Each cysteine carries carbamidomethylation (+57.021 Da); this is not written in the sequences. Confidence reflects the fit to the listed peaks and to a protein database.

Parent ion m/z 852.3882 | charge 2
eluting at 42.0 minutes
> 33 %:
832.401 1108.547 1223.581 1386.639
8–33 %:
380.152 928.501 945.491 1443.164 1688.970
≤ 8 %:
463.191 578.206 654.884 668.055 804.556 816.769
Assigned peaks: y6 (832.40); y7 (945.49); y8 (1108.55); y9 (1223.58); y10 (1386.64); b5-H2O (578.21)
Peptide candidates: {"TDTYDYLPYFYSR": "fairly confident"}
Calculated mass: 1702.7515 Da; Error: +6.1 ppm; Bonds covered: 5 of 12; Observed mass: 1702.762 Da; Cleavage: one end was not made by the enzyme

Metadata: The sample under study is from Arabidopsis thaliana. Conditions of this sample: strain: Col-0; time: 2.5 weeks growth; medium: soil, 16 hour photoperiod. Enzyme: trypsin. Instrument | Q Exactive.